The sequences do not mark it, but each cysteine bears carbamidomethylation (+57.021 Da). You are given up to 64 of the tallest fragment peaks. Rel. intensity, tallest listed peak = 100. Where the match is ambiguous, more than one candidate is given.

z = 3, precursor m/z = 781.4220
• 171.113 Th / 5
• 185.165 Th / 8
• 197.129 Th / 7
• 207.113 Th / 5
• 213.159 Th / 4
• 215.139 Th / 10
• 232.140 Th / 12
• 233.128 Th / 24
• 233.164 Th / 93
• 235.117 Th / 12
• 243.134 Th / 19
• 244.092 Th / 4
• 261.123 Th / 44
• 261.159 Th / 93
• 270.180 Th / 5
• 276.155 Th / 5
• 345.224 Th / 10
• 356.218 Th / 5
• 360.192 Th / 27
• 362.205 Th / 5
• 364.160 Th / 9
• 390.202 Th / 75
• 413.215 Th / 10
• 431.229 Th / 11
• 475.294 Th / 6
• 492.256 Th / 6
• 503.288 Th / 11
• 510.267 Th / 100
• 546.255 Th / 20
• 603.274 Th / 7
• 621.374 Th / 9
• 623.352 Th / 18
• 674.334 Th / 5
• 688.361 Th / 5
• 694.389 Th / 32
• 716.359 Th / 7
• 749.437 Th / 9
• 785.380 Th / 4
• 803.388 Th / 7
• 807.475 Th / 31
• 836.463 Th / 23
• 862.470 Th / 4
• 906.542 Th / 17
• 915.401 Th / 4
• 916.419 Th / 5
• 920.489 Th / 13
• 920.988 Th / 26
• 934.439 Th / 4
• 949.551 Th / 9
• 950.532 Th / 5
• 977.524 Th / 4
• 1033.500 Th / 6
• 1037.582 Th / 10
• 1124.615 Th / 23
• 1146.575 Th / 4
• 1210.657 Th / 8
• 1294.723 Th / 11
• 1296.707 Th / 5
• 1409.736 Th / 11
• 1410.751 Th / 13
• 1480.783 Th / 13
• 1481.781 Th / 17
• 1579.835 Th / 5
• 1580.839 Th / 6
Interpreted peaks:
* 510.267 = y4
* 233.164 = a2
* 261.159 = b2
* 390.202 = b3
* 261.123 = PY internal
* 694.389 = y6
* 807.475 = y7
* 360.192 = PYV internal
* 920.988 = y17++ isotope
* 233.128 = PY-CO internal
* 1124.615 = y10
* 546.255 = PYVAD internal
* 243.134 = LE internal
* 623.352 = y5
* 906.542 = y8
* 1481.781 = y14 isotope
* 1480.783 = y14
* 920.489 = y17++
* 1410.751 = y13 isotope
* 235.117 = PH internal
* 1294.723 = y12
* 431.229 = PYVA internal
* 503.288 = b4
* 1409.736 = y13
* 1037.582 = y9
* 413.215 = y3
* 215.139 = LE-CO internal
* 364.160 = PHE internal
* 185.165 = VI-CO internal
* 603.274 = PYVADG internal
* 492.256 = y4-H2O
* 1580.839 = y15 isotope
* 475.294 = a4
* 1579.835 = y15
* 362.205 = a3
* 276.155 = y2
* 207.113 = y3++
* 356.218 = LEL internal
* 171.113 = VA internal
* 244.092 = ADG internal
* 862.470 = b7
* 213.159 = VI internal
Leading candidate: FLELPYVADGLSMVIALPHEK - 99%
Elemental formula: C110H172N24O30S
Calculated mass: 2341.2392 Da
Mass error: +2.1 ppm
Backbone bonds with an ion: 16 of 20
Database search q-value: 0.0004
Protein: Serpin domain-containing protein (PSYICH_LOCUS8965, A0A9P0GFL0)
Protein's organism: Psylliodes chrysocephalus
Observed mass: 2341.244 Da

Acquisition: Species of origin: Psylliodes chrysocephalus. Sample conditions: material: whole body, adult females (pool of 4). Proteins were digested with trypsin. Instrument: Q Exactive, HCD.